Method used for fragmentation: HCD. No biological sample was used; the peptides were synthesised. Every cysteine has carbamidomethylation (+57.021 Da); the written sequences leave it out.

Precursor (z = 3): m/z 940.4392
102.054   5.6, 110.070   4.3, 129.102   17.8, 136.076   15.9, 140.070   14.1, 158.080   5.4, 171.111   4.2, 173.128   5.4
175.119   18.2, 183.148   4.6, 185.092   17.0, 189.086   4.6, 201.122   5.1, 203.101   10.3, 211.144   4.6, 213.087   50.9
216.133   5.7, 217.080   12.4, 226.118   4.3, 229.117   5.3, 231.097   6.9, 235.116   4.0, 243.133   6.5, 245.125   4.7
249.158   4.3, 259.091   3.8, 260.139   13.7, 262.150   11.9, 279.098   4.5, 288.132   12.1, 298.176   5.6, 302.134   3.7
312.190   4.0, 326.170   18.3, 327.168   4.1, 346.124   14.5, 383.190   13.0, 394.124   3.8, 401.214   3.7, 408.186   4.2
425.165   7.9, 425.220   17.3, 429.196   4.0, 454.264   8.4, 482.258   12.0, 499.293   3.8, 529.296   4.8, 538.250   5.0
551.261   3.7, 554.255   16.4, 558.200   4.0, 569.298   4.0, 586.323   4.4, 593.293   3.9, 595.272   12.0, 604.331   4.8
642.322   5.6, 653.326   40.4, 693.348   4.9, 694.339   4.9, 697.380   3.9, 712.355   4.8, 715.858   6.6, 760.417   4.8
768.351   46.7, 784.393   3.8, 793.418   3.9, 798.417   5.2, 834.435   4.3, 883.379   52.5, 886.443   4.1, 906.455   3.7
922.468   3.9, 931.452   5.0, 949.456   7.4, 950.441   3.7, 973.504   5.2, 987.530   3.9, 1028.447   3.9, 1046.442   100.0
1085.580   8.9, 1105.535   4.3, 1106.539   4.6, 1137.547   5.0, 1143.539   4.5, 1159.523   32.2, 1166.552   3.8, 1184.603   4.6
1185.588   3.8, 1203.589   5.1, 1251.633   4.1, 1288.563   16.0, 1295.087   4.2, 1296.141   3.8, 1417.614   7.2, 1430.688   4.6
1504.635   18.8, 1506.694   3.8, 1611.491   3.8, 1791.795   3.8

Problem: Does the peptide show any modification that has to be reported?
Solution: Nope.

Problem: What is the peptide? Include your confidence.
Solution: ETPDLGVSKTSSISEEIYDDVEYSR (high, 99%)

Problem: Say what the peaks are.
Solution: 102.054 [a1]; 136.076 [immonium Y]; 173.128 [int SI-CO]; 175.119 [y1]; 189.086 [int TS]; 201.122 [int SI]; 203.101 [a2]; 213.087 [b2-H2O]; 216.133 [int SK]; 217.080 [int SE]; 229.117 [int DL]; 231.097 [b2]; 243.133 [int EI]; 245.125 [y2-NH3]; 259.091 [int EE]; 262.150 [y2]; 279.098 [int YD]; 326.170 [int PDL]; 327.168 [y5 2+]; 346.124 [int SEE]; 383.190 [int PDLG]; 394.124 [int YDD]; 408.186 [y3-NH3]; 425.165 [b4-H2O]; 425.220 [y3]; 482.258 [int PDLGV]; 538.250 [b5-H2O]; 554.255 [y4]; 593.293 [b12-NH3 2+]; 595.272 [b6-H2O]; 653.326 [y5]; 693.348 [b14-NH3 2+]; 694.339 [b7-H2O]; 712.355 [b7]; 768.351 [y6]; 883.379 [y7]; 1028.447 [y8-H2O]; 1046.442 [y8]; 1159.523 [y9]; 1288.563 [y10]; 1417.614 [y11]; 1504.635 [y12]; 1791.795 [y15]

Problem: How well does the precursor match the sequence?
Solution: Calculated m/z: 940.4417; error: -2.6 ppm.